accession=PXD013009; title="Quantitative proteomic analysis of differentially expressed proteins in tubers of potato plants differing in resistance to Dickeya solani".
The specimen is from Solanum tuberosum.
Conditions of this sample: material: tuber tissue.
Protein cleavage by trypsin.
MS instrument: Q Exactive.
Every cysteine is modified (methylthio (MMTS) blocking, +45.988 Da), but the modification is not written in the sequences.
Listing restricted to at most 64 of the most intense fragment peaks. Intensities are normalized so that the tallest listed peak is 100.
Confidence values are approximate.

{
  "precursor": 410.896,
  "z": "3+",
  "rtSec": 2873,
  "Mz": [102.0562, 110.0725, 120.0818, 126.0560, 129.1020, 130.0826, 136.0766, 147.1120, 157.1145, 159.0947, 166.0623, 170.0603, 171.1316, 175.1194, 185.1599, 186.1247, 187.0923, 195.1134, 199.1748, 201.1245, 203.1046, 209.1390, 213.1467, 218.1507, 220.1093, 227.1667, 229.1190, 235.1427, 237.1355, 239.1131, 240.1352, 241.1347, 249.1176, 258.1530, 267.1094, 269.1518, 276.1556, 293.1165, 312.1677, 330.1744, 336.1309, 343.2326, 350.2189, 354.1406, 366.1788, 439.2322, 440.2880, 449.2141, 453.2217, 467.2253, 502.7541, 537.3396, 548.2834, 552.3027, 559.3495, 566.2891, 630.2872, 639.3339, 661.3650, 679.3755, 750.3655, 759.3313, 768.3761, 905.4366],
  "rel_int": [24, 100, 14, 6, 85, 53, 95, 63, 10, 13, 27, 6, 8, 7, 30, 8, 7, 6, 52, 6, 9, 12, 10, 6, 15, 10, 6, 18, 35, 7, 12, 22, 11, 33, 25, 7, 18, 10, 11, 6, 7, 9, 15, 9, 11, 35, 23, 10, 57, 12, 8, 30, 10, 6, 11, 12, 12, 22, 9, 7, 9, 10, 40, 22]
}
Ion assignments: y1 = 147.1120 | y2 = 276.1556 | y3^2 = 220.1093 | y4 = 552.3027 | y5 = 639.3339 | y6 = 768.3761 | y7 = 905.4366 | y7^2 = 453.2217 | y8^2 = 502.7541 | b6 = 679.3755 | y1-H2O = 129.1020 | y6-H2O = 750.3655 | b6-H2O = 661.3650 | internal HES-H2O = 336.1309 | internal LVH = 350.2189 | internal HES = 354.1406 | internal VHE = 366.1788 | internal HESI = 467.2253 | immonium E = 102.0562 | immonium H = 110.0725 | immonium Y = 136.0766
Call: LLVHESIYEK
ID confidence: 0.99
PTMs: none | Backbone bonds with an ion: 8 of 9 | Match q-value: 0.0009 | Neutral mass: 1229.666 Da